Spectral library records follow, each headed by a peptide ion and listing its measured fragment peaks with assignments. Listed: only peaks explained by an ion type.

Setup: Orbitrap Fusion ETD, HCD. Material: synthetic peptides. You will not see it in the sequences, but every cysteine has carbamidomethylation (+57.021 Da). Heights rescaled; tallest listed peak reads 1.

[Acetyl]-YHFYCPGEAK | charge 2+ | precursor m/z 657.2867
110.071,1.000 = H immonium
343.140,0.852 = b2
501.267,0.733 = y5
971.430,0.680 = y8
136.076,0.673 = Y immonium
554.748,0.590 = y9++
824.362,0.558 = y7
218.150,0.408 = y2
129.102,0.378 = y1-H2O
147.113,0.294 = y1
661.296,0.260 = y6
813.295,0.206 = b5
653.271,0.203 = b4
972.420,0.198 = y8 isotope
120.080,0.180 = F immonium
Match confidence: 0.85

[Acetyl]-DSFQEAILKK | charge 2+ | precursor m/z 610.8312
120.081,1.000 = F immonium
129.102,0.672 = y1-H2O
829.528,0.523 = y7
701.456,0.500 = y6
147.113,0.416 = y1
532.312,0.375 = y9++
207.112,0.370 = int. SF-CO
812.489,0.330 = y7-NH3
388.293,0.290 = y3
275.207,0.287 = y2
572.416,0.257 = y5
601.823,0.226 = precursor-H2O++
374.135,0.225 = b3-H2O
649.243,0.222 = b5
130.086,0.218 = y1-NH3
235.107,0.202 = int. SF
488.796,0.165 = y8++
392.143,0.155 = b3
258.109,0.136 = int. QE
245.077,0.130 = b2
720.290,0.129 = b6
406.752,0.120 = y7-NH3++
242.187,0.117 = int. LK
501.380,0.111 = y4
976.581,0.105 = y8
101.071,0.101 = Q immonium
520.207,0.096 = b4
314.172,0.095 = int. EAI
Match confidence: 0.90